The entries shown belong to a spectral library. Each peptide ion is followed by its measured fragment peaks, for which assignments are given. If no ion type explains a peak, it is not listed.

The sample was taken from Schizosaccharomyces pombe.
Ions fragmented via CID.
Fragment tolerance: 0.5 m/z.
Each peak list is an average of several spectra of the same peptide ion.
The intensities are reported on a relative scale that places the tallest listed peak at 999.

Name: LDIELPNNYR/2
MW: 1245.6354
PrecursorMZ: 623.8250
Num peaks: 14
338.20 27 y2
342.30 27 b3
471.30 150 b4
472.30 15 b4 iso1
509.80 112 y8(2+)
556.30 75 a5
584.30 345 b5
585.20 41 b5 iso1
663.30 999 y5
664.40 87 y5 iso1
776.40 259 y6
905.40 139 y7
906.40 23 y7 iso1
1018.60 32 y8
Assignment confidence: firm

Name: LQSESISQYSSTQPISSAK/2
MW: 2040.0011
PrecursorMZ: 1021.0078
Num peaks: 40
392.20 196 y4
494.40 89 y10-18(2+)
602.40 999 y6
603.40 306 y6 iso1
658.50 101 b6
713.40 178 y7-17
714.30 71 y7-17 iso1
727.30 91 b7-18
730.30 162 y7
873.30 103 b8
900.90 269 y17(2+)
918.50 493 y9
919.50 151 y9 iso1
1005.60 826 y10
1006.50 347 y10 iso1
1036.70 68 b9
1105.60 82 b10-18
1106.60 100 b10-17
1168.60 764 y11
1169.50 304 y11 iso1
1293.60 113 b12-18
1296.70 237 y12
1297.70 85 y12 iso1
1311.60 140 b12
1365.60 65 y13-18
1366.60 153 y13-17
1383.70 898 y13
1384.70 467 y13 iso1
1421.60 210 b13-18
1439.60 368 b13
1440.60 241 b13 iso1
1496.70 108 y14
1583.90 133 y15
1584.80 122 y15 iso1
1649.80 201 b15
1650.80 116 b15 iso1
1736.80 78 b16
1737.80 61 b16 iso1
1799.80 92 y17
1894.90 117 b18
Assignment confidence: firm

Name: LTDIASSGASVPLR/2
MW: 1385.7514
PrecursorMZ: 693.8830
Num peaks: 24
312.20 62 b3-18
385.10 999 y3
415.30 42 a4
484.30 295 y4
485.40 28 y4 iso1
496.30 34 b5-18
514.10 149 b5
571.40 328 y5
583.40 91 b6-18
601.30 17 b6
642.50 193 y6
786.50 163 y8
816.40 124 b9
873.50 390 y9
874.50 57 y9 iso1
885.30 136 b10-18
903.60 83 b10
904.50 37 b10 iso1
944.60 292 y10
945.50 112 y10 iso1
984.40 373 b11-18
985.50 104 b11-18 iso1
1002.40 249 b11
1003.30 148 b11 iso1
Assignment confidence: firm